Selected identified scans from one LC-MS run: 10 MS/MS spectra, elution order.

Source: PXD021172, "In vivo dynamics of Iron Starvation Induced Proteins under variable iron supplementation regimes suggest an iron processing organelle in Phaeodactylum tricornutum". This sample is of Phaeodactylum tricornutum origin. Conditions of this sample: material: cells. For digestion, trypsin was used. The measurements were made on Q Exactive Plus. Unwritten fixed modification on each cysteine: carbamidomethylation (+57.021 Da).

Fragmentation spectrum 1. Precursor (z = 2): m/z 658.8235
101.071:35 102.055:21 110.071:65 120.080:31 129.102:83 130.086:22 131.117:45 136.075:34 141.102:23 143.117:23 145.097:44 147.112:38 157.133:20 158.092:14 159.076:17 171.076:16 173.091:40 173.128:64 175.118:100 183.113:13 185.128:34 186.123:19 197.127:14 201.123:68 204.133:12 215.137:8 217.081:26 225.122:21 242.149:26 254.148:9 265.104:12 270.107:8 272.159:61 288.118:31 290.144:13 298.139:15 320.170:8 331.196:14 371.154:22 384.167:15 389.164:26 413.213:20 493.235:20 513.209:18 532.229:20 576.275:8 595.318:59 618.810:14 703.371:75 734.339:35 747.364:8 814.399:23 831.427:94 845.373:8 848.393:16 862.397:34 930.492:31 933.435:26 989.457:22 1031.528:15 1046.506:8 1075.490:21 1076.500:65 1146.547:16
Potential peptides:
  LQSNQEDVIDR, probability 90%
Protein match: GRIP domain-containing protein (PTTT1_LOCUS45859, A0A8J9SV86)
Neutral mass: 1315.632 Da
Residues whose order the peaks leave open: L1-Q2, S3-I9
Fragment assignments: 175.118 [y1]; 101.071 [imm. Q]; 242.149 [b2]; 1075.490 [y9]; 225.122 [b2-17]; 102.055 [imm. E]; 158.092 [y1-17]; 290.144 [y2]

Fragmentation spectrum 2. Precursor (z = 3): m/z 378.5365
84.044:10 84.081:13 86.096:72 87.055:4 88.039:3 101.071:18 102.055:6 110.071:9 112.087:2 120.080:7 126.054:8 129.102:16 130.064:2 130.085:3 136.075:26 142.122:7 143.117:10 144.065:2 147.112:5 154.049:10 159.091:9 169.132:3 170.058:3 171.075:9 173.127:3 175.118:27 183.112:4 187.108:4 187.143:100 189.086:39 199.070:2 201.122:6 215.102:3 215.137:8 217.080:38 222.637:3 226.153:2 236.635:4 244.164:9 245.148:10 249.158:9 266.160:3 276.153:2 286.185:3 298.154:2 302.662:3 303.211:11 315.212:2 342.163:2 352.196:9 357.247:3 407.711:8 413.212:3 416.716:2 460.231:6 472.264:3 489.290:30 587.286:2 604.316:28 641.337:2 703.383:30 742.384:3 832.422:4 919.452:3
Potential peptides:
  TLSEVDWKR, probability 99%
Protein match: Uncharacterized protein (PTTT1_LOCUS48312, A0A8J9SEJ9)
Neutral mass: 1132.588 Da
Residues whose order the peaks leave open: T1-L2
Fragment assignments: 187.143 [a2]; 86.096 [imm. L/I]; 189.086 [internal-SE-28]; 217.080 [internal-SE]; 703.383 [y5]; 489.290 [y3]; 604.316 [y4]; 175.118 [y1]; 84.081 [imm. K-17]; 303.211 [y2]; 245.148 [y3^2]; 84.044 [imm. E-18]; 159.091 [imm. W]; 352.196 [y5^2]; 407.711 [y6-18^2]; 215.137 [b2]; 460.231 [y7^2]; 201.122 [internal-LS]; 102.055 [imm. E]; 183.112 [internal-LS-18]; 832.422 [y6]; 187.108 [internal-VD-28]; 236.635 [y3-17^2]; 173.127 [internal-LS-28]; 472.264 [y3-17]; 302.662 [y4^2]; 215.102 [internal-VD]; 919.452 [y7]; 88.039 [imm. D]; 286.185 [y2-17]; 416.716 [y6^2]; 587.286 [y4-17]; 112.087 [imm. R-17]; 199.070 [internal-SE-18]

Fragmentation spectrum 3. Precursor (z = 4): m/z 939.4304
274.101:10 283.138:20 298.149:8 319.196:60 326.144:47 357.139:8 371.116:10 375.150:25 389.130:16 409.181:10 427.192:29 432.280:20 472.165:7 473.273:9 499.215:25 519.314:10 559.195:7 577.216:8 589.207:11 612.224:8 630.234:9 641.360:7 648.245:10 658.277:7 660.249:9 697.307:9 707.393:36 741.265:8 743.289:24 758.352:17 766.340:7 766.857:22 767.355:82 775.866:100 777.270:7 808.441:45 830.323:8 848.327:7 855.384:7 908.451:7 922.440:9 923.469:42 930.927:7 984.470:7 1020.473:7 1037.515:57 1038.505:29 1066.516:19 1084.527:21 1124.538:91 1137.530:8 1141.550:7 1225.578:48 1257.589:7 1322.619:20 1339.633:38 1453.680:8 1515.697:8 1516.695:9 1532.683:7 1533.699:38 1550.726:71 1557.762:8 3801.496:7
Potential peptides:
  STADSDAEATTATKPTPANTDSAPNNTSNDTSTSLATK, probability 90%
Protein match: Hsp90 chaperone protein kinase-targeting subunit (PHATRDRAFT_30977, B7GDB2)
Neutral mass: 3753.692 Da
Residues whose order the peaks leave open: S1-D4, S5-D6, E8-A9, T10-A23, S32-T33, A36-K38
Fragment assignments: 775.866 [y15^2]; 1124.538 [y11]; 767.355 [y15-17^2]; 1550.726 [y15]; 319.196 [y3]; 1037.515 [y10]; 1225.578 [y12]; 326.144 [internal-PNN]; 808.441 [y8]; 923.469 [y9]; 1339.633 [y13]; 1533.699 [y15-17]; 707.393 [y7]; 427.192 [internal-PNNT]; 499.215 [internal-PANTD]; 375.150 [b4]; 766.857 [y15-18^2]; 1322.619 [y13-17]; 432.280 [y4]; 283.138 [internal-PAN]; 389.130 [internal-ADSD]; 648.245 [b7]; 519.314 [y5]; 274.101 [internal-ADS]; 630.234 [b7-18]; 577.216 [b6]; 357.139 [b4-18]; 1453.680 [y14]; 830.323 [b9-18]; 559.195 [b6-18]; 766.340 [b16-17^2]; 1020.473 [y10-17]; 848.327 [b9]

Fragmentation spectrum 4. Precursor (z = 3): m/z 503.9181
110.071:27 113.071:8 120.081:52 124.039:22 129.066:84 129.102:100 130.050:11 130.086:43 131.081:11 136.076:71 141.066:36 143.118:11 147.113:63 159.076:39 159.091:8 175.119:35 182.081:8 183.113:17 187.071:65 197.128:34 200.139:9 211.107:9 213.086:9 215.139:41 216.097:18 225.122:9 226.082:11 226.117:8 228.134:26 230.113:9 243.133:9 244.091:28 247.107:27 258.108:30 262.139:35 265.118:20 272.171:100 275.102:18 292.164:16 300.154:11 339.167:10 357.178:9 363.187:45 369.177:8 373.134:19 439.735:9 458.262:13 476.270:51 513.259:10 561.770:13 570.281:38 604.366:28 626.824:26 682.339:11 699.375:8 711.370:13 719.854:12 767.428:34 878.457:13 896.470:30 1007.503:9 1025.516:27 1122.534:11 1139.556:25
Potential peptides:
  AGELNEEYKLTDK, probability 99%
Protein match: Uncharacterized protein (PTTT1_LOCUS1265, A0A8J9X013)
Neutral mass: 1508.732 Da
Residues whose order the peaks leave open: none
Fragment assignments: 129.102 [y1-18]; 129.066 [b2]; 136.076 [imm. Y]; 187.071 [internal-GE]; 147.113 [y1]; 476.270 [y4]; 363.187 [y3]; 130.086 [y1-17]; 215.139 [internal-LT]; 159.076 [internal-GE-28]; 570.281 [y9^2]; 262.139 [y2]; 767.428 [y6]; 197.128 [internal-LT-18]; 896.470 [y7]; 258.108 [b3]; 604.366 [y5]; 244.091 [internal-NE]; 1025.516 [y8]; 228.134 [internal-LN]; 626.824 [y10^2]; 1139.556 [y9]; 373.134 [internal-NEE]; 216.097 [internal-NE-28]; 292.164 [internal-YK]; 458.262 [y4-18]; 561.770 [y9-17^2]; 878.457 [y7-18]; 719.854 [y12^2]; 300.154 [internal-GEL]; 1122.534 [y9-17]; 226.082 [internal-NE-18]; 682.339 [y11-18^2]; 339.167 [internal-ELN-18]; 513.259 [y8^2]; 243.133 [internal-EL]; 230.113 [a3]; 225.122 [internal-EL-18]; 200.139 [internal-LN-28]; 1007.503 [y8-18]; 439.735 [y7-18^2]; 357.178 [internal-ELN]

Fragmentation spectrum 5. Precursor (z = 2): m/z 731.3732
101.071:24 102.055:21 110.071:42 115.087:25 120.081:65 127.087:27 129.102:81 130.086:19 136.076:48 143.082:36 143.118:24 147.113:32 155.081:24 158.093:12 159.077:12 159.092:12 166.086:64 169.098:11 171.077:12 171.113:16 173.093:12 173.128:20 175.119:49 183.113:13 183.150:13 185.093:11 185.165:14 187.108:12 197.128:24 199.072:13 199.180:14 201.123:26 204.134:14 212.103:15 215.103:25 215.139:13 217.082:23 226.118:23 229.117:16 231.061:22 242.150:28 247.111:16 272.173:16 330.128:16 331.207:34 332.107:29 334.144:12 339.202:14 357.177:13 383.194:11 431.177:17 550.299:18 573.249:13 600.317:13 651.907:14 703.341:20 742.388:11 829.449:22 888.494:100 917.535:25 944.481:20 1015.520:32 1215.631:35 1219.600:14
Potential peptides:
  VM[Oxidation]SLADAQAIDGVR, probability 99%
Protein match: Alanine--tRNA ligase (PHATRDRAFT_15186, B7G7J0)
Neutral mass: 1460.732 Da
Residues whose order the peaks leave open: V1-M2, A7-D11, G12-V13
Fragment assignments: 175.119 [y1]; 1215.631 [y12]; 331.207 [y3]; 1015.520 [y10]; 101.071 [imm. Q]; 829.449 [y8]; 944.481 [y9]; 247.111 [b2]; 183.113 [b2-64]; 334.144 [b3]; 158.093 [y1-17]

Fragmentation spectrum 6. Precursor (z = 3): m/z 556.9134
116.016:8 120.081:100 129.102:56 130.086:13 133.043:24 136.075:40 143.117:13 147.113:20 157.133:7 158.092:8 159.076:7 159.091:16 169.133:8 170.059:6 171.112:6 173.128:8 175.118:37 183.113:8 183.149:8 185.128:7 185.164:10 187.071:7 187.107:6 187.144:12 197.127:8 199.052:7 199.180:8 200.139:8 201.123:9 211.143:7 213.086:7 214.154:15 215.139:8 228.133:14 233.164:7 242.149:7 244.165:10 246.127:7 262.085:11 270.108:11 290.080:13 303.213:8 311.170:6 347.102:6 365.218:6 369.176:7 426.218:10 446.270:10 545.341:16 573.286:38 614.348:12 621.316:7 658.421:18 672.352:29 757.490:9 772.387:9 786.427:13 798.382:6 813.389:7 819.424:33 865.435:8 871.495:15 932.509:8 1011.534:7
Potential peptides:
  CETGECLFVFNHR, probability 99%
Protein match: Serine-threonine kinase receptor-associated protein (PTTT1_LOCUS19441, A0A8J9SUN8)
Neutral mass: 1667.718 Da
Residues whose order the peaks leave open: C1-E2, T3-C6, N11-H12
Fragment assignments: 120.081 [imm. F]; 573.286 [y4]; 175.118 [y1]; 819.424 [y6]; 672.352 [y5]; 133.043 [a1]; 290.080 [b2]; 262.085 [a2]; 426.218 [y3]; 932.509 [y7]; 158.092 [y1-17]; 347.102 [internal-GEC]

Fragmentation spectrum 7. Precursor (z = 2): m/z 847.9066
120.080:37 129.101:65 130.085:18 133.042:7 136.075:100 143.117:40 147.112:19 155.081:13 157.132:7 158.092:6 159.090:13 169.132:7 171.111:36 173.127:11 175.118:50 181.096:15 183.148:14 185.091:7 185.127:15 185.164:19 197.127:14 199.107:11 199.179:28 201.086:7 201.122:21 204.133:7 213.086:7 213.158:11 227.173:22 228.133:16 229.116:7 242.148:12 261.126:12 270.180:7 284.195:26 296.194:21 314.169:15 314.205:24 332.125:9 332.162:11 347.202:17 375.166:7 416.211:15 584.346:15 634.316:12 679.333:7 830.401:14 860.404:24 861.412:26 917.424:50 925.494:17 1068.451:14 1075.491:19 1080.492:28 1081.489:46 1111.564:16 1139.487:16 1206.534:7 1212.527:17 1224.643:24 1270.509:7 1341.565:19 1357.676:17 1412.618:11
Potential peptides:
  AVLAEMYGPETADATR, probability 99%
Protein match: Triosephosphate isomerase (PHATRDRAFT_50738, B7FT67)
Neutral mass: 1693.799 Da
Residues whose order the peaks leave open: A1-V2, A4-M6, P9-E10, T11-D13, A14-T15
Fragment assignments: 136.075 [imm. Y]; 175.118 [y1]; 917.424 [y9]; 143.117 [a2]; 171.111 [b2]; 1080.492 [y10]; 284.195 [b3]; 861.412 [y8+i]; 860.404 [y8]; 347.202 [y3]; 314.169 [internal-LAE]; 634.316 [y6]; 332.125 [internal-AEM]; 158.092 [y1-17]

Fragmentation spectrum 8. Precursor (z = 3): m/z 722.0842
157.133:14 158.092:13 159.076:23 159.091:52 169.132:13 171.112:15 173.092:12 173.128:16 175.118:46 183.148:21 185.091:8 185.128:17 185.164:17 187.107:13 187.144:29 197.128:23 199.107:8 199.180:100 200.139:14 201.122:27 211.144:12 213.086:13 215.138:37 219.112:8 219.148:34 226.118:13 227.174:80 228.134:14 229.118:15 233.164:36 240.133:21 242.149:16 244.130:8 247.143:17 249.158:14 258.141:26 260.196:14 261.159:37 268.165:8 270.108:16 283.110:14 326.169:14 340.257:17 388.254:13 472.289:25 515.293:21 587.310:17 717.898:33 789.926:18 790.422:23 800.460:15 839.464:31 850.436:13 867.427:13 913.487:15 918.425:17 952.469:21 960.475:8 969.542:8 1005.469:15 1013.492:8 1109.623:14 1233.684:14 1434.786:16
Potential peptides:
  IILFVGSPLDHLDDKLLQK, probability 90%
Protein match: Regulatory proteasome non-atpase subunit 10 (RPN10, B5Y4Y5)
Neutral mass: 2163.231 Da
Residues whose order the peaks leave open: G6-S7, P8-D10, H11-L16, L17-K19
Fragment assignments: 199.180 [a2]; 227.174 [b2]; 717.898 [y12^2]; 839.464 [y15^2]; 258.141 [y2-17]; 790.422 [y14^2+i]; 789.926 [y14^2]; 340.257 [b3]; 1434.786 [y12]; 1109.623 [y9]; 326.169 [internal-PLD]; 226.118 [internal-VGS-18]; 388.254 [y3]; 244.130 [internal-VGS]; 969.542 [y17^2]

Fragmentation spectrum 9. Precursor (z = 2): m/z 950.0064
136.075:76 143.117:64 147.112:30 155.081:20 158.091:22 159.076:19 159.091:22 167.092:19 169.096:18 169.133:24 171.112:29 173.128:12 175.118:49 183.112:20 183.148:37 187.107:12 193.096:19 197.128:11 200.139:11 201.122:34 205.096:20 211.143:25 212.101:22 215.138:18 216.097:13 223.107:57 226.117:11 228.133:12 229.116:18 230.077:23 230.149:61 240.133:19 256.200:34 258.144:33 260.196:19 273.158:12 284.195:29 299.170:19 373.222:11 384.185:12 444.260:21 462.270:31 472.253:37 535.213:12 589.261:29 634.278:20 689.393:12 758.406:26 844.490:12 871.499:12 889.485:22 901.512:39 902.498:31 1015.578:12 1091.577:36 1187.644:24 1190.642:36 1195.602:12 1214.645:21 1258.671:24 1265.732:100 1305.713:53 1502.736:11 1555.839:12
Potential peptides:
  VASDNFPGPLGPVASLVMK, probability 90%
Protein match: Acyl-coenzyme A dehydrogenase (PHATRDRAFT_11014, B7FTR6)
Neutral mass: 1897.998 Da
Residues whose order the peaks leave open: V1-A2, D4-F6, P7-L10, P12-M18
Fragment assignments: 1265.732 [y13]; 143.117 [a2]; 230.149 [a3]; 901.512 [y9]; 258.144 [b3]; 147.112 [y1]; 171.112 [b2]; 634.278 [b6]; 240.133 [b3-18]; 844.490 [y8]

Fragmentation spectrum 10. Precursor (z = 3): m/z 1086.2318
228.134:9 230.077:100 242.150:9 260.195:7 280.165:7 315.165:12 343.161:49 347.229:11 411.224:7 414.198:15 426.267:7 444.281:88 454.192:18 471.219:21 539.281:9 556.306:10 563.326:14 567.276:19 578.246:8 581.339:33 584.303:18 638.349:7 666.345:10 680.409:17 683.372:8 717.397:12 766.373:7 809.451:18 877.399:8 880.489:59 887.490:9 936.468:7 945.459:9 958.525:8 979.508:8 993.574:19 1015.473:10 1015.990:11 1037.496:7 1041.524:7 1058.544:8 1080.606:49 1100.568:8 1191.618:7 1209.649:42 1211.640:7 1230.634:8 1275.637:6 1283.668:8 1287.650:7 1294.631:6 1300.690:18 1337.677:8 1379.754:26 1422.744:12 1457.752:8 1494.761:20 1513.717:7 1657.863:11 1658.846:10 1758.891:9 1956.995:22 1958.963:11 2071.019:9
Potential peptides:
  DNIAGLVDFLKNPTTYDGLESIAEVHPSIK, probability 99%
Protein match: Photosystem II extrinsic protein V (psbV, A0T0C6)
Neutral mass: 3255.674 Da
Residues whose order the peaks leave open: D1-N2, D8-F9, P13-T14, T15-D17, G18-L19, I29-K30
Fragment assignments: 230.077 [b2]; 444.281 [y4]; 880.489 [y8]; 1080.606 [y10]; 343.161 [b3]; 1209.649 [y11]; 581.339 [y5]; 1379.754 [y13]; 1956.995 [y18]; 471.219 [b5]; 993.574 [y9]; 567.276 [b6-17]; 584.303 [b6]; 1300.690 [b12]; 809.451 [y7]; 454.192 [b5-17]; 680.409 [y6]; 414.198 [b4]; 563.326 [y5-18]; 315.165 [a3]; 347.229 [y3]; 666.345 [b7-17]; 556.306 [a6]; 242.150 [internal-IAG]; 945.459 [b9]; 2071.019 [y19]; 1758.891 [y16]; 228.134 [internal-NI]; 1283.668 [b12-17]; 1457.752 [y27^2]; 1058.544 [b10]; 578.246 [internal-PTTYD]; 683.372 [b7]; 1041.524 [b10-17]; 260.195 [y2]; 426.267 [y4-18]; 1287.650 [y23^2]